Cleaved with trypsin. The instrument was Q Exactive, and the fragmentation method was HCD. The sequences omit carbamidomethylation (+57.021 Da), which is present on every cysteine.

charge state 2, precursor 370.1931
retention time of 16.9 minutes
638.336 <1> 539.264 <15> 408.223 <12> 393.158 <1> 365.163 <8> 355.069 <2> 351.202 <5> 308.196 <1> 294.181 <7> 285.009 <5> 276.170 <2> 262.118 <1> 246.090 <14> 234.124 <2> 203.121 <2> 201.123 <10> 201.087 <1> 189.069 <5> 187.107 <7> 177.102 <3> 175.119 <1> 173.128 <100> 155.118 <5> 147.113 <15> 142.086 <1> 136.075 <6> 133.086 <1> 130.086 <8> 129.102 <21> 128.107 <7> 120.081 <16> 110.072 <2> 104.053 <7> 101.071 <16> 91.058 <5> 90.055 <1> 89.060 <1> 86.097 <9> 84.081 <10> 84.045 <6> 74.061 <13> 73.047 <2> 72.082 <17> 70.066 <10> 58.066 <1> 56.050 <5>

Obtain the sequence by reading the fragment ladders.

At charge 2+, a precursor m/z of 370.1931 gives a neutral mass of 738.372 Da.

y ladder as read from the C-terminus, with water plus a proton (19.018) as the base:
y1 147.113: +128.095 = K
y2 294.181: +147.068 = F
y3 351.202: +57.021 = G
y4 408.223: +57.021 = G
y5 539.264: +131.041 = M
y6 638.336: +99.072 = V
What is left from the last y ion to MH+: 101.04 = T

The sequence assigned to this spectrum is TVMGGFK, and its computed mass is 738.373 Da.

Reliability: almost certain, 99%
Interpreted peaks:
| m/z | ion |
|---|---|
| 147.113 | y1 |
| 294.181 | y2 |
| 351.202 | y3 |
| 408.223 | y4 |
| 539.264 | y5 |
| 638.336 | y6 |
| 201.123 | b2 |
| 129.102 | y1-H2O |
| 130.086 | y1-NH3 |
| 276.170 | y2-H2O |
| 74.061 | a1 |
| 173.128 | a2 |
| 189.069 | internal MG |
| 246.090 | internal MGG |
| 262.118 | internal GGF |
| 393.158 | internal MGGF |
| 72.082 | V immonium |
| 84.081 | K-NH3 immonium |
| 104.053 | M immonium |
| 120.081 | F immonium |